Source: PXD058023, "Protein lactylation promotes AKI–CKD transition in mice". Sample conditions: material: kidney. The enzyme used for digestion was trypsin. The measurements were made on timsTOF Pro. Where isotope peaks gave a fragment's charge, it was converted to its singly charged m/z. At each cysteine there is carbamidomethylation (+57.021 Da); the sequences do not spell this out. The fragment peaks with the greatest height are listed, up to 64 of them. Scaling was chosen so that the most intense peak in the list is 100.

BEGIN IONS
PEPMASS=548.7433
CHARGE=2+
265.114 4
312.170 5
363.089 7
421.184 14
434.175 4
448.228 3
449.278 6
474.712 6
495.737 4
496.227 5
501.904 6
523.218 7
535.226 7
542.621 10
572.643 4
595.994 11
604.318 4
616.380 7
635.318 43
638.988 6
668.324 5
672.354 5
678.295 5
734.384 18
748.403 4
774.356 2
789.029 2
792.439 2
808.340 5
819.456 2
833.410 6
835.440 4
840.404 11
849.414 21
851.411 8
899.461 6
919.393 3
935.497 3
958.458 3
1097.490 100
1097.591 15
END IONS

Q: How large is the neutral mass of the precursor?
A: 1095.472 Da; that is (m/z − 1.00728) times 2.

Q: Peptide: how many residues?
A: 8 residues.

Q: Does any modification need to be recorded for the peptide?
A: Yes. Modification(s): hydroxyisobutyrylation on K5.

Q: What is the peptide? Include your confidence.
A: SCDVK[hydroxyisobutyryl]MDR (0.90)

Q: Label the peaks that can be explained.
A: y4 = 635.318; y6 = 849.414; y5 = 734.384; y3 = 421.184; y7-H2O^2 = 496.227

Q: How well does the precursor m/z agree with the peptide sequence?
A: theoretical_mz=548.7417; error=+2.9 ppm.

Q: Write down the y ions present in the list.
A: y3, y4, y5 and y6.

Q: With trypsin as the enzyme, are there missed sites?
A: No missed cleavages.